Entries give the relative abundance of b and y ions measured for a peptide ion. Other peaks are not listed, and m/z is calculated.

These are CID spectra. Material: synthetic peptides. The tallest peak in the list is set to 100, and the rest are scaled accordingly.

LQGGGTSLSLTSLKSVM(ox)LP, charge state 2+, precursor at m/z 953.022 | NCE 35
895.490:100% "b18^2"
896.480:37% "y18^2"
1191.665:23% "y11"
775.429:23% "y15^2"
991.549:22% "y9"
690.385:20% "y6"
890.502:18% "y8"
832.450:17% "y17^2"
714.378:15% "b8"
1529.853:15% "b16"
914.494:15% "b10"
696.394:15% "y13^2"
765.430:14% "b16^2"
1215.658:14% "b13"
803.470:12% "y7"
1343.753:11% "b14"
801.410:10% "b9"
1015.542:9% "b11"
1104.633:9% "y10"
1102.574:9% "b12"
376.190:7% "y3"
1391.781:7% "y13"
715.896:6% "b15^2"
1663.894:5% "y17"
1676.889:5% "b17"
1304.749:5% "y12"
601.294:5% "b7"
1430.785:4% "b15"
746.918:3% "y14^2"
496.278:3% "y9^2"
1549.851:3% "y15"
514.262:3% "b6"
1492.829:3% "y14"
672.380:3% "b14^2"
596.336:2% "y11^2"
562.291:2% "y5"
413.214:2% "b5"
475.258:1% "y4"
1606.872:1% "y16"
299.171:1% "b3"
356.193:1% "b4"
1789.973:1% "b18"
1791.952:1% "y18"

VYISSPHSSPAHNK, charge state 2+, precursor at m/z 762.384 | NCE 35
974.480:100% "y9"
631.318:52% "y12^2"
1148.544:44% "y11"
740.369:42% "y7"
566.305:34% "y5"
689.331:31% "b13^2"
1061.512:28% "y10"
574.776:25% "y11^2"
958.463:24% "b9"
1263.612:21% "b12"
653.337:19% "y6"
712.849:18% "y13^2"
263.139:16% "b2"
487.744:13% "y9^2"
1126.553:13% "b11"
877.427:13% "y8"
1261.628:12% "y12"
871.431:11% "b8"
784.399:11% "b7"
398.215:7% "y3"
376.223:7% "b3"
632.309:6% "b12^2"
439.217:6% "y8^2"
531.260:6% "y10^2"
261.156:6% "y2"
550.287:5% "b5"
463.255:4% "b4"
469.252:3% "y4"
647.340:2% "b6"
1377.655:1% "b13"
1055.516:1% "b10"
1424.692:1% "y13"
436.219:1% "b8^2"

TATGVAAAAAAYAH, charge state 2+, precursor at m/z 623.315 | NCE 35
816.400:100% "y9"
532.251:65% "y5"
603.289:62% "y6"
745.363:61% "y8"
461.214:56% "y4"
674.326:55% "y7"
390.177:54% "y3"
856.452:46% "b11"
537.272:42% "y12^2"
785.415:39% "b10"
714.378:35% "b9"
430.230:26% "b5"
643.341:23% "b8"
572.304:20% "b7"
501.267:19% "b6"
972.490:14% "y11"
1073.537:13% "y12"
915.468:8% "y10"
1019.516:6% "b12"
227.114:5% "y2"
1090.553:4% "b13"
274.140:2% "b3"
331.161:2% "b4"
458.238:1% "y10^2"
373.185:1% "y8^2"
337.666:1% "y7^2"

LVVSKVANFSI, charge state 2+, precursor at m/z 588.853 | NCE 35
964.546:100% "y9"
697.461:81% "b7"
480.245:57% "y4"
523.306:47% "b10^2"
811.504:46% "b8"
865.478:37% "y8"
958.572:33% "b9"
482.777:27% "y9^2"
213.160:25% "b2"
366.202:25% "y3"
650.351:13% "y6"
626.424:13% "b6"
219.134:13% "y2"
527.355:12% "b5"
778.446:11% "y7"
1045.604:10% "b10"
551.282:10% "y5"
312.228:8% "b3"
399.260:6% "b4"
349.234:5% "b7^2"
532.311:4% "y10^2"
1063.615:1% "y10"
433.243:1% "y8^2"
406.255:1% "b8^2"
264.181:1% "b5^2"

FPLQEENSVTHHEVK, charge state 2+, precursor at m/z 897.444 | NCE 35
824.392:100% "b14^2"
774.857:61% "b13^2"
750.389:36% "y6"
775.384:27% "y13^2"
1282.606:26% "b11"
1308.618:25% "y11"
1419.665:23% "b12"
1050.533:21% "y9"
1179.575:21% "y10"
710.336:20% "b12^2"
512.283:18% "y4"
649.342:13% "y5"
718.842:12% "y12^2"
936.490:12% "y8"
1549.760:11% "y13"
1436.676:11% "y12"
1548.708:10% "b13"
849.458:8% "y7"
858.399:7% "b7"
744.356:7% "b6"
615.314:5% "b5"
1044.500:5% "b9"
486.271:5% "b4"
375.224:4% "y3"
1145.547:3% "b10"
358.213:3% "b3"
945.431:2% "b8"
654.813:2% "y11^2"
1647.776:1% "b14"
641.807:1% "b11^2"
590.291:1% "y10^2"
525.770:1% "y9^2"
425.233:1% "y7^2"
1646.813:1% "y14"

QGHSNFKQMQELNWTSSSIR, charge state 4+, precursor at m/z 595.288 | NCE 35
549.299:100% "y5"
771.860:86% "b13^2"
650.347:47% "y6"
864.899:43% "b14^2"
462.267:29% "y4"
514.909:26% "b13^3"
658.296:22% "b11^2"
476.894:15% "b12^3"
836.426:14% "y7"
915.423:14% "b15^2"
714.838:13% "b12^2"
375.235:11% "y3"
418.717:11% "y7^2"
475.738:10% "y8^2"
532.280:9% "y9^2"
750.696:9% "y19^3"
439.200:8% "b11^3"
799.385:7% "b7"
656.991:7% "y16^3"
735.344:6% "b19^3"
569.954:6% "y14^3"
325.677:6% "y6^2"
697.650:6% "b18^3"
524.221:6% "b5"
668.639:6% "b17^3"
288.203:6% "y2"
950.469:5% "y8"
410.178:5% "b4"
275.153:5% "y5^2"
686.002:4% "y17^3"
790.380:4% "y13^2"
731.688:4% "y18^3"
726.351:4% "y12^2"
660.831:3% "y11^2"
671.290:3% "b6"
464.225:3% "b8^2"
175.119:3% "y1"
336.148:2% "b6^2"
400.196:2% "b7^2"
353.499:2% "b9^3"
396.186:1% "b10^3"
323.146:1% "b3"
958.939:1% "b16^2"
1058.484:1% "b9"
854.428:1% "y14^2"
927.443:1% "b8"
927.962:1% "y15^2"
186.087:1% "b2"
267.133:1% "b7^3"
1063.553:1% "y9"
1002.455:1% "b17^2"
1045.971:1% "b18^2"
1097.029:1% "y18^2"
1315.585:1% "b11"
1186.542:1% "b10"
205.593:1% "b4^2"

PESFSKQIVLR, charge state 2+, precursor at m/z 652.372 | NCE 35
539.324:100% "y9^2"
843.541:39% "y7"
628.414:37% "y5"
1077.641:33% "y9"
603.846:24% "y10^2"
756.509:19% "y6"
500.355:16% "y4"
990.609:14% "y8"
387.271:10% "y3"
314.135:9% "b3"
227.103:8% "b2"
676.330:8% "b6"
1129.625:8% "b10"
917.473:6% "b8"
288.203:6% "y2"
1016.541:5% "b9"
422.274:5% "y7^2"
804.389:4% "b7"
548.235:3% "b5"
461.203:3% "b4"
1206.684:3% "y10"
495.808:2% "y8^2"
378.758:1% "y6^2"
565.316:1% "b10^2"
508.774:1% "b9^2"
459.240:1% "b8^2"

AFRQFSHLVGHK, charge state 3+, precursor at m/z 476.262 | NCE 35
650.341:100% "b5"
640.836:85% "b11^2"
437.720:63% "b7^2"
494.262:36% "b8^2"
440.262:22% "y4"
553.346:20% "y5"
737.373:14% "b6"
543.796:12% "b9^2"
572.307:10% "b10^2"
345.706:5% "y6^2"
1086.584:4% "b9"
874.432:4% "b7"
341.193:4% "y3"
462.756:4% "y8^2"
375.214:4% "b3"
690.405:4% "y6"
147.113:4% "y1"
1143.606:4% "b10"
369.190:3% "b6^2"
389.222:2% "y7^2"
987.516:2% "b8"
604.836:2% "y10^2"
777.437:2% "y7"
503.272:2% "b4"
219.113:1% "b2"
284.172:1% "y2"
252.140:1% "b4^2"
277.176:1% "y5^2"
678.370:1% "y11^2"
526.785:1% "y9^2"
220.634:1% "y4^2"
188.111:1% "b3^2"
924.505:1% "y8"

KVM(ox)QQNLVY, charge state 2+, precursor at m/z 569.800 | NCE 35
479.263:100% "b8^2"
429.729:26% "b7^2"
858.450:19% "b7"
957.519:12% "b8"
281.150:5% "y2"
182.081:4% "y1"
745.366:2% "b6"
375.206:2% "b3"
631.323:1% "b5"
373.187:1% "b6^2"
764.394:1% "y6"
503.265:1% "b4"
508.277:1% "y4"
228.171:1% "b2"
394.234:1% "y3"
636.335:1% "y5"
911.429:1% "y7"
1010.498:1% "y8"
316.165:1% "b5^2"
252.136:1% "b4^2"

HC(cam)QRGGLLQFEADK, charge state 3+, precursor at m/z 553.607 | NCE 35
761.378:100% "y13^2"
756.854:63% "b13^2"
663.822:48% "b11^2"
525.767:31% "b9^2"
681.362:26% "y12^2"
699.341:23% "b12^2"
599.301:21% "b10^2"
461.737:19% "b8^2"
462.219:19% "y4"
333.177:12% "y3"
609.288:11% "y5"
405.195:10% "b7^2"
298.097:9% "b2"
737.346:8% "y6"
922.468:7% "b8"
262.140:7% "y2"
809.384:5% "b7"
850.430:4% "y7"
539.282:3% "y10^2"
348.653:3% "b6^2"
1050.526:3% "b9"
617.333:3% "y11^2"
696.299:2% "b6"
425.719:2% "y7^2"
482.261:2% "y8^2"
582.257:2% "b4"
426.155:1% "b3"
369.177:1% "y6^2"
1077.557:1% "y10"
320.143:1% "b5^2"
639.278:1% "b5"
213.581:1% "b3^2"
963.515:1% "y8"
1020.536:1% "y9"
1197.595:1% "b10"
1233.659:1% "y11"
305.148:1% "y5^2"
167.092:1% "y3^2"
1326.637:1% "b11"